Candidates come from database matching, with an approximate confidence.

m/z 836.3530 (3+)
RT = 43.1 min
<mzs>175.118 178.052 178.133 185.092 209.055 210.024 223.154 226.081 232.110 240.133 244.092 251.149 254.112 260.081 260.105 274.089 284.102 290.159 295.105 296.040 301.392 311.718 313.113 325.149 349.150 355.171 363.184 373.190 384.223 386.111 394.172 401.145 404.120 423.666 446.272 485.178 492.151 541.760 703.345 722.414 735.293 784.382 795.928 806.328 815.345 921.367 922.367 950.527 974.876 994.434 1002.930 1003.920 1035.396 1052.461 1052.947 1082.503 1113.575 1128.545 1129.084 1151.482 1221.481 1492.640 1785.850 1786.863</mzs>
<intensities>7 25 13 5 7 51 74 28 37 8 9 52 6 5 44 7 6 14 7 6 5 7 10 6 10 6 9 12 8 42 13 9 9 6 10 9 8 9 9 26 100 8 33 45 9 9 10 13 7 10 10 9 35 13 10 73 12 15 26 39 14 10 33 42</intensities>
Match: ENC[Carbamidomethyl]VMMLHTGLWNDAPC[Carbamidomethyl]DSEK - confident
Elemental formula: C103H159N29O36S4
Calculated monoisotopic mass: 2506.0385 Da
Cleavages seen: 11 of 20
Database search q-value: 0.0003
Protein match: C-type lectin domain family 4 member G (CLEC4G, Q6UXB4)
Protein's organism: Homo sapiens
Peak labels:
- 226.08: b2-H2O
- 244.09: b2
- 363.18: y3
- 386.11: b3-H2O
- 404.12: b3
- 485.18: b4-H2O
- 735.29: y6
- 806.33: y7
- 815.35: y14²⁺
- 921.37: y8
- 922.37: y8 13C
- 1002.93: y17²⁺
- 1035.40: y9
- 1052.46: y18²⁺
- 1221.48: y10
- 1492.64: y13

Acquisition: The sample was obtained from Homo sapiens. Recorded for this sample: material: urine; time: within 72 hours of birth; extract: MStern Blotting tryptic digest. Protease used: trypsin. Instrument: Q Exactive (fragmentation by HCD).